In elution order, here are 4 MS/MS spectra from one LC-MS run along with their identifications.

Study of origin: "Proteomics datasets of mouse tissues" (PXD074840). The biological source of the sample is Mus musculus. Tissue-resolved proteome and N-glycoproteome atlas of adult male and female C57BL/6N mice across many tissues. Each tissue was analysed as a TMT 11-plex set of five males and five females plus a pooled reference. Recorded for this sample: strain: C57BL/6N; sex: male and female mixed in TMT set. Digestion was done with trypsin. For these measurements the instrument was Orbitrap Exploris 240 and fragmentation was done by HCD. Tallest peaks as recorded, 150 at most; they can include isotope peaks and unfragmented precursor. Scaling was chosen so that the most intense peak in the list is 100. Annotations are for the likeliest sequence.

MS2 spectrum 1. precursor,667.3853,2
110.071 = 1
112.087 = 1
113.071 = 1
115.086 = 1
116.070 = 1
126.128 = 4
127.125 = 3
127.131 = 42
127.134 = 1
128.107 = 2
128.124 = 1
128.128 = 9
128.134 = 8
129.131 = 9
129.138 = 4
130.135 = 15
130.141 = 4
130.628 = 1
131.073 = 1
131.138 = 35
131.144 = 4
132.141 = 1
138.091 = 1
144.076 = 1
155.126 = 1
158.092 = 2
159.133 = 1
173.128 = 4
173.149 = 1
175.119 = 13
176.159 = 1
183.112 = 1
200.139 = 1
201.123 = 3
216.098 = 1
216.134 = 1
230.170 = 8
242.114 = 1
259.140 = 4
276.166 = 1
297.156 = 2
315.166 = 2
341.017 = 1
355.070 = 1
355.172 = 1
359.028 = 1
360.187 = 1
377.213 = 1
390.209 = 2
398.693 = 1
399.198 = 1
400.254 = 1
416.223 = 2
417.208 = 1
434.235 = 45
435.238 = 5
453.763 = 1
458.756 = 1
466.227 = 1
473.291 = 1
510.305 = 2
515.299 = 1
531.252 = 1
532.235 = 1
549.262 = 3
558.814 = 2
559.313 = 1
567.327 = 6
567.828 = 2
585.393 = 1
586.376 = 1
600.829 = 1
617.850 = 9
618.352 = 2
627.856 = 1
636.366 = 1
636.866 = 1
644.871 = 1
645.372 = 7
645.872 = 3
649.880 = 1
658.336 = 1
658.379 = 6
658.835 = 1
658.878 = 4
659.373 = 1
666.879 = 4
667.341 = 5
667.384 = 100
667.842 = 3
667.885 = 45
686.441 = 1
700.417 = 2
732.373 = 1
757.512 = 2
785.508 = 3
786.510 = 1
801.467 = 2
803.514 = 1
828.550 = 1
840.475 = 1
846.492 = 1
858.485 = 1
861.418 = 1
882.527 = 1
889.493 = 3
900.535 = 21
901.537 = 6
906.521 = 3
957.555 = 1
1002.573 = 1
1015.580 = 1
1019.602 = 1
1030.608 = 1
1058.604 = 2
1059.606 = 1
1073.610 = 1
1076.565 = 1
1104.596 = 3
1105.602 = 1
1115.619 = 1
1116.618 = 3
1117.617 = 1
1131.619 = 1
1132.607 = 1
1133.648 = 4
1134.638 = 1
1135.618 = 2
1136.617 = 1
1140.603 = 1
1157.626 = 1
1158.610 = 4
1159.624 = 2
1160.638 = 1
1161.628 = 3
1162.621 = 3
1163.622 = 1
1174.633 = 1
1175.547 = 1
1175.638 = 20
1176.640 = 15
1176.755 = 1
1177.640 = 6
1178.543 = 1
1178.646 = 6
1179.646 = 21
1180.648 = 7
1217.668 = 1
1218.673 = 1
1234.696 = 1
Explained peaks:
- 112.087: imm(R-NH3)
- 126.128: tag reporter
- 127.125: tag reporter
- 127.131: tag reporter
- 127.134: tag reporter
- 128.124: tag reporter
- 128.128: tag reporter
- 128.134: tag reporter
- 129.131: tag reporter
- 129.138: tag reporter
- 130.135: tag reporter
- 130.141: tag reporter
- 131.138: tag reporter
- 131.144: tag reporter
- 132.141: tag reporter iso1
- 158.092: y1-NH3
- 173.128: a2
- 175.119: y1
- 183.112: b2-H2O
- 201.123: b2
- 216.098: internal TN
- 230.170: cleaved tag
- 259.140: y2-NH3
- 276.166: y2
- 297.156: b3-H2O
- 315.166: b3
- 360.187: y3-NH3
- 377.213: y3
- 416.223: y4-H2O
- 417.208: y4-NH3
- 434.235: y4
- 435.238: y4 iso1
- 453.763: y6(2+)
- 473.291: internal K[+229.1629]D
- 510.305: y7(2+)
- 531.252: y5-H2O
- 532.235: y5-NH3
- 549.262: y5
- 558.814: y8-NH3(2+)
- 559.313: y8-NH3(2+) iso1
- 567.327: y8(2+)
- 567.828: y8(2+) iso1
- 585.393: internal NIK[+229.1629]
- 586.376: internal IK[+229.1629]D
- 617.850: y9(2+)
- 618.352: y9(2+) iso1
- 658.379: precursor-H2O(2+)
- 658.878: precursor-H2O(2+) iso1
- 667.384: precursor(2+)
- 667.885: precursor(2+) iso1
- 686.441: internal TNIK[+229.1629]
- 700.417: internal NIK[+229.1629]D
- 757.512: a5
- 785.508: b5
- 786.510: b5 iso1
- 882.527: b6-H2O
- 889.493: y6-NH3
- 900.535: b6
- 901.537: b6 iso1
- 906.521: y6
- 957.555: b7
- 1002.573: y7-NH3
- 1019.602: y7
- 1030.608: a8
- 1058.604: b8
- 1059.606: b8 iso1
- 1116.618: y8-NH3
- 1117.617: y8-NH3 iso1
- 1133.648: y8
- 1217.668: y9-NH3
- 1218.673: y9-NH3 iso1
- 1234.696: y9
Top hit: VTNIK[+229.1629]DGTTR
ID confidence: 99%
Runners-up: nothing close
Bonds covered: 9 of 9
Species: Mus musculus

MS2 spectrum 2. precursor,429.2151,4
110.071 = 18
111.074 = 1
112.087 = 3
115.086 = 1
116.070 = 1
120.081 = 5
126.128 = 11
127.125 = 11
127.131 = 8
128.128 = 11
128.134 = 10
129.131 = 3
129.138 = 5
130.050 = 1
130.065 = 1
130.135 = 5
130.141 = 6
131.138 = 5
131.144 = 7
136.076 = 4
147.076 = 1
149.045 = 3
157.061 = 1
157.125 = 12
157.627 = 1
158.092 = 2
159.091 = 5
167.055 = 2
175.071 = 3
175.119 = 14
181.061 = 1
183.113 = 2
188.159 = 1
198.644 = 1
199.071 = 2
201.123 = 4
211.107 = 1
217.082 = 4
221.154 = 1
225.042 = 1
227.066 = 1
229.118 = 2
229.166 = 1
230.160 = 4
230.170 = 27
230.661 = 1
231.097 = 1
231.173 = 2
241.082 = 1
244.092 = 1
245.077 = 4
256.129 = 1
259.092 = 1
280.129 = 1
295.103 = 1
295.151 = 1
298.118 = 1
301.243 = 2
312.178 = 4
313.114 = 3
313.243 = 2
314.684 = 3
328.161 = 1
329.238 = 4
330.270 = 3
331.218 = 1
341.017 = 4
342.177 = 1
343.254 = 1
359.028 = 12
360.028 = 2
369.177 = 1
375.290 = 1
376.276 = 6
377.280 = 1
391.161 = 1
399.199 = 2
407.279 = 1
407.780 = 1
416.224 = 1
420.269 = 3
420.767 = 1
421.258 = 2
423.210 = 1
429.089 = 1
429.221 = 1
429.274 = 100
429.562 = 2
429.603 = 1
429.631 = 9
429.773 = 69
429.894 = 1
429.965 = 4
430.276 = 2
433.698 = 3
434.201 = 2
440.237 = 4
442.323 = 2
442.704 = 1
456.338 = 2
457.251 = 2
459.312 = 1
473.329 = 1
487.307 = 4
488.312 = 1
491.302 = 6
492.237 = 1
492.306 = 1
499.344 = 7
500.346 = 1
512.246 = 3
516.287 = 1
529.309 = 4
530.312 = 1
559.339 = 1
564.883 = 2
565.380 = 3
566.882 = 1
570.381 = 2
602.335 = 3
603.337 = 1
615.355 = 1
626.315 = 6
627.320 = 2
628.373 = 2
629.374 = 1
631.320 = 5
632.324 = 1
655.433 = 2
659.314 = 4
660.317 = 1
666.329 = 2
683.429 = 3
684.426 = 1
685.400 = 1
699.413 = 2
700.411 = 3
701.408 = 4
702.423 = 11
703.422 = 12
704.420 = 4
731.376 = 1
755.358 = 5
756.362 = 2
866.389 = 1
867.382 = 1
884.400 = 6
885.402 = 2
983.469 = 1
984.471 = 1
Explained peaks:
- 110.071: imm(H)
- 111.074: imm(H) iso1
- 112.087: imm(R-NH3)
- 126.128: tag reporter
- 127.125: tag reporter
- 127.131: tag reporter
- 128.128: tag reporter
- 128.134: tag reporter
- 129.131: tag reporter
- 129.138: tag reporter
- 130.135: tag reporter
- 130.141: tag reporter
- 131.138: tag reporter
- 131.144: tag reporter
- 158.092: y1-NH3
- 159.091: imm(W)
- 175.119: y1
- 230.170: cleaved tag
- 231.173: cleaved tag iso1
- 295.151: y2-NH3
- 312.178: y2
- 330.270: a1
- 369.177: y5-H2O(2+)
- 423.210: y3-NH3
- 433.698: y6-H2O(2+)
- 434.201: y6-H2O(2+) iso1
- 440.237: y3
- 442.704: y6(2+)
- 459.312: a2
- 487.307: b2
- 488.312: b2 iso1
- 492.237: y7(2+)
- 602.335: b3
- 603.337: b3 iso1
- 626.315: y4
- 627.320: y4 iso1
- 731.376: b4
- 755.358: y5
- 756.362: y5 iso1
- 866.389: y6-H2O
- 884.400: y6
- 885.402: y6 iso1
- 983.469: y7
- 984.471: y7 iso1
Top hit: K[+229.1629]EDEVEEWQHR
ID confidence: 98%
Runners-up: nothing close
Bonds covered: 9 of 10
Species: Mus musculus

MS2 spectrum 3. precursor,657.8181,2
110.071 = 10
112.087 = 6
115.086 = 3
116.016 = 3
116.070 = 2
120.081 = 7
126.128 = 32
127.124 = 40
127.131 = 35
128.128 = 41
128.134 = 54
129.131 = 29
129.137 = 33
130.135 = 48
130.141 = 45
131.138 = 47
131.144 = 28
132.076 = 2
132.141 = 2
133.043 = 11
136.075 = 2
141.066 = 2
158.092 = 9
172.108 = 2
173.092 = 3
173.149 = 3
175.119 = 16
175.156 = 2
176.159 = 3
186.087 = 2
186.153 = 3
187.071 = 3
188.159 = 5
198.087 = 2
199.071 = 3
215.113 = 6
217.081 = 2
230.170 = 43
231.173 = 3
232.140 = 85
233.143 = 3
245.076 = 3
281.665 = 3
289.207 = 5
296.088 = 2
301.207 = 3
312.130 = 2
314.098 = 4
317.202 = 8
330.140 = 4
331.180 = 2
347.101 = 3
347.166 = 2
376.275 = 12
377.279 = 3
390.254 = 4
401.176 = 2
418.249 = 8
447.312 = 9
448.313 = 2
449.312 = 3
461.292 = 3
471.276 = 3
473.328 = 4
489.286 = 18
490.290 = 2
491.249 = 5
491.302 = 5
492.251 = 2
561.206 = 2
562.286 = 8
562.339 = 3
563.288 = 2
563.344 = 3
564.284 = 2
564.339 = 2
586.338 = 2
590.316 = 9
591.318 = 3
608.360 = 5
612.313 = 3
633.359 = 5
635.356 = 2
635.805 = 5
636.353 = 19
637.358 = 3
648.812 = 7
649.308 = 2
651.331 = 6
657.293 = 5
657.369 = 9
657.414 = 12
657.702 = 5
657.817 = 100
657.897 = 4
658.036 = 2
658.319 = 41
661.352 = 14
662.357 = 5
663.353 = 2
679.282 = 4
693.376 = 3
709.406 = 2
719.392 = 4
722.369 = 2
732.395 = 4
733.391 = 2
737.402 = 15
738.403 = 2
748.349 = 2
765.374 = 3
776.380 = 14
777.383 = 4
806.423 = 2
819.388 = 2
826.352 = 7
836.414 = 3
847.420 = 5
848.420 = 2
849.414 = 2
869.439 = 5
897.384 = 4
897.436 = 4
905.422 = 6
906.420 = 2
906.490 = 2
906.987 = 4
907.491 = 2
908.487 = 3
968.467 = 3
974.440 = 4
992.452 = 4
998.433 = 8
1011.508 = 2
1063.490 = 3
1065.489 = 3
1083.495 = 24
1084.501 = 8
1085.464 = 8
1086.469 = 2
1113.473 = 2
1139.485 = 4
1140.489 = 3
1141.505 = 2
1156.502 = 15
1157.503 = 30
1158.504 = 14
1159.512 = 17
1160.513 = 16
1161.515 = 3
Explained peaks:
- 112.087: imm(R-NH3)
- 120.081: imm(F)
- 126.128: tag reporter
- 127.124: tag reporter
- 127.131: tag reporter
- 128.128: tag reporter
- 128.134: tag reporter
- 129.131: tag reporter
- 129.137: tag reporter
- 130.135: tag reporter
- 130.141: tag reporter
- 131.138: tag reporter
- 131.144: tag reporter
- 132.141: tag reporter iso1
- 133.043: imm(C(cam))
- 158.092: y1-NH3
- 173.092: internal TA
- 175.119: y1
- 187.071: internal AN[+0.9840]
- 215.113: y2-NH3
- 230.170: cleaved tag
- 231.173: cleaved tag iso1
- 232.140: y2
- 233.143: y2 iso1
- 289.207: a1
- 317.202: b1
- 330.140: y3-NH3
- 347.101: internal C[+57.0215]AN[+0.9840]
- 347.166: y3
- 390.254: a2
- 401.176: y4-NH3
- 418.249: b2
- 461.292: a3
- 471.276: b3-H2O
- 489.286: b3
- 490.290: b3 iso1
- 561.206: y5-NH3
- 608.360: a4
- 636.353: b4
- 637.358: b4 iso1
- 648.812: precursor-H2O(2+)
- 657.817: precursor(2+)
- 658.319: precursor(2+) iso1
- 679.282: y6
- 709.406: a5
- 719.392: b5-H2O
- 737.402: b5
- 738.403: b5 iso1
- 826.352: y7
- 869.439: a6
- 897.384: y8
- 897.436: b6
- 968.467: b7
- 998.433: y9
- 1065.489: b8-H2O
- 1083.495: b8
- 1084.501: b8 iso1
Top hit: [+229.1629]-STAFTC[+57.0215]AN[+0.9840]GR
ID confidence: 99%
Runners-up: nothing close
Bonds covered: 9 of 9
Species: Mus musculus

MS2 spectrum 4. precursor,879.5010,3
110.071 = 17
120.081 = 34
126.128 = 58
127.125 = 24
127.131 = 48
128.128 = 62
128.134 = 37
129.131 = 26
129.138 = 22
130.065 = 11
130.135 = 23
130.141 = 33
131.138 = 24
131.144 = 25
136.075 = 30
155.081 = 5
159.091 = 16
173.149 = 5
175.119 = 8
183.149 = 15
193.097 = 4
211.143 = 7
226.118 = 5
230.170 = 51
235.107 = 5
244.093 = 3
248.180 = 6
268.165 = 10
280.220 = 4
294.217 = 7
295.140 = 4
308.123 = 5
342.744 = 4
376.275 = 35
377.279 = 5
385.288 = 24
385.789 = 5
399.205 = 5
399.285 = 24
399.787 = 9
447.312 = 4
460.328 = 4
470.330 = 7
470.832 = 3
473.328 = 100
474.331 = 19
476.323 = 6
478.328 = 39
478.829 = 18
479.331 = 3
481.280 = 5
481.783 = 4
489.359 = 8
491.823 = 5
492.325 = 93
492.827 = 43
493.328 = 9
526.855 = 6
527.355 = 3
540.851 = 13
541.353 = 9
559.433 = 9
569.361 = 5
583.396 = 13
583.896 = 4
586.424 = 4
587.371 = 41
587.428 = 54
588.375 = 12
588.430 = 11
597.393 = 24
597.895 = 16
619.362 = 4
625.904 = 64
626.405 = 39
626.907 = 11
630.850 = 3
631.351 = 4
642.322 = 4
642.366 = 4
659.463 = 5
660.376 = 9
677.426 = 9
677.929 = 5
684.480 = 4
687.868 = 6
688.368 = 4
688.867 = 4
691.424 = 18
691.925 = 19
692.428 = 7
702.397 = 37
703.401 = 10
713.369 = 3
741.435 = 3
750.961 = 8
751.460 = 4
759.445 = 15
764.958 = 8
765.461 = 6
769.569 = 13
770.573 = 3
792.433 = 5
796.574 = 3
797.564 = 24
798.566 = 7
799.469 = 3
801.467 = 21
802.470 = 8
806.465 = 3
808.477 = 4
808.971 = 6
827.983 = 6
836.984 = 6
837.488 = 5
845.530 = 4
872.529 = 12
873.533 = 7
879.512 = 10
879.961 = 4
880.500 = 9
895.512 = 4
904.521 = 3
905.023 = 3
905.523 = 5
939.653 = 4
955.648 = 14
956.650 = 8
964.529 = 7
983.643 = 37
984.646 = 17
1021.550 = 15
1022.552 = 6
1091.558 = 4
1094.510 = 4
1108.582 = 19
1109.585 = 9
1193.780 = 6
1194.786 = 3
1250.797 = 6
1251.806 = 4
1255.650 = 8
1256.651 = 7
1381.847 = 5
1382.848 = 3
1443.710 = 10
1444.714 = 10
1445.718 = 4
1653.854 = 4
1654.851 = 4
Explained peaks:
- 120.081: imm(F)
- 126.128: tag reporter
- 127.125: tag reporter
- 127.131: tag reporter
- 128.128: tag reporter
- 128.134: tag reporter
- 129.131: tag reporter
- 129.138: tag reporter
- 130.135: tag reporter
- 130.141: tag reporter
- 131.138: tag reporter
- 131.144: tag reporter
- 136.075: imm(Y)
- 159.091: imm(W)
- 183.149: internal PI-CO
- 211.143: internal PI
- 230.170: cleaved tag
- 235.107: internal FS
- 268.165: internal PIG
- 294.217: b1(2+)
- 308.123: internal SGY
- 342.744: b2(2+)
- 376.275: y1
- 377.279: y1 iso1
- 399.205: internal PIGM
- 399.285: b3(2+)
- 399.787: b3(2+) iso1
- 473.328: y2
- 474.331: y2 iso1
- 492.325: b4(2+)
- 492.827: b4(2+) iso1
- 493.328: b4(2+) iso2
- 540.851: b5(2+)
- 541.353: b5(2+) iso1
- 559.433: a1
- 569.361: y3-H2O
- 587.371: y3
- 587.428: b1
- 588.375: y3 iso1
- 588.430: b1 iso1
- 597.393: b6(2+)
- 597.895: b6(2+) iso1
- 625.904: b7(2+)
- 626.405: b7(2+) iso1
- 626.907: b7(2+) iso2
- 684.480: b2
- 691.424: b8(2+)
- 691.925: b8(2+) iso1
- 692.428: b8(2+) iso2
- 702.397: y4
- 703.401: y4 iso1
- 764.958: b9(2+)
- 765.461: b9(2+) iso1
- 769.569: a3
- 770.573: a3 iso1
- 797.564: b3
- 798.566: b3 iso1
- 799.469: b10-H2O(2+)
- 801.467: y5
- 802.470: y5 iso1
- 808.477: b10(2+)
- 808.971: b10(2+) iso1
- 827.983: b11-H2O(2+)
- 836.984: b11(2+)
- 837.488: b11(2+) iso1
- 955.648: a4
- 956.650: a4 iso1
- 964.529: y6
- 983.643: b4
- 984.646: b4 iso1
- 1021.550: y7
- 1022.552: y7 iso1
- 1091.558: y8-NH3
- 1108.582: y8
- 1109.585: y8 iso1
- 1193.780: b6
- 1194.786: b6 iso1
- 1250.797: b7
- 1251.806: b7 iso1
- 1255.650: y9
- 1256.651: y9 iso1
- 1381.847: b8
- 1382.848: b8 iso1
- 1443.710: y11
- 1444.714: y11 iso1
- 1445.718: y11 iso2
- 1653.854: y13
- 1654.851: y13 iso1
Top hit: [+229.1629]-K[+229.1629]PIWPIGMFSGYVDNPK[+229.1629]
ID confidence: 99%
Runners-up: nothing close
Bonds covered: 16 of 16
Species: Mus musculus